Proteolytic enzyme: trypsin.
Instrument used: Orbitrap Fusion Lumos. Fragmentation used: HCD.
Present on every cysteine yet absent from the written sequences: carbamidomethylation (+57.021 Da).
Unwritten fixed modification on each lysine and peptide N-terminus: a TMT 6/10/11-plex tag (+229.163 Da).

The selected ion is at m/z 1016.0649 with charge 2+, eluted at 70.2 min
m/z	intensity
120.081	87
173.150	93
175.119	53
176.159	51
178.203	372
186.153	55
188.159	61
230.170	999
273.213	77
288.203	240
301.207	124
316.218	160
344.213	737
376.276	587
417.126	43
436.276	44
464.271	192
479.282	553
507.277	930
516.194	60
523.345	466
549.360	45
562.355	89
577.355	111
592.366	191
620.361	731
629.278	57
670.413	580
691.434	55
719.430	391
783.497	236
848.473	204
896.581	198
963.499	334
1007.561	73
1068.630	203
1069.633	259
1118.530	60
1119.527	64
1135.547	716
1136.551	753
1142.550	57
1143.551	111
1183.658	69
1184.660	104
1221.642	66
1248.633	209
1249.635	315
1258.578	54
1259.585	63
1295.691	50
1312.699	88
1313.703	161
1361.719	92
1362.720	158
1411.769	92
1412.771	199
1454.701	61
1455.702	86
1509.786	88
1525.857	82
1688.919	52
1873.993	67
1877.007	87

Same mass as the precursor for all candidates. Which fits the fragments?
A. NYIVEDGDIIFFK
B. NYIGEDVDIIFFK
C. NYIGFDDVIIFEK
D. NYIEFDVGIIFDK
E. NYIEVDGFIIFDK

A. Count of matched b and y ions: 18 for A, 12 for B, 5 for C, 5 for D and 9 for E.

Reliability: 99%
Annotated peaks: imm F at 120.081 | intact tag at 230.170 | a1 at 316.218 | b1 at 344.213 | y1 at 376.276 | EDGD internal at 417.126 | a2 at 479.282 | b2 at 507.277 | y2 at 523.345 | a3 at 592.366 | b3 at 620.361 | y3 at 670.413 | a4 at 691.434 | b4 at 719.430 | y4 at 783.497 | b5 at 848.473 | y5 at 896.581 | b6 at 963.499 | y7 at 1068.630 | y7 iso1 at 1069.633 | b8-NH3 at 1118.530 | b8-NH3 iso1 at 1119.527 | b8 at 1135.547 | b8 iso1 at 1136.551 | y8 at 1183.658 | b9 at 1248.633 | b9 iso1 at 1249.635 | y9 at 1312.699 | b10 at 1361.719 | y10 at 1411.769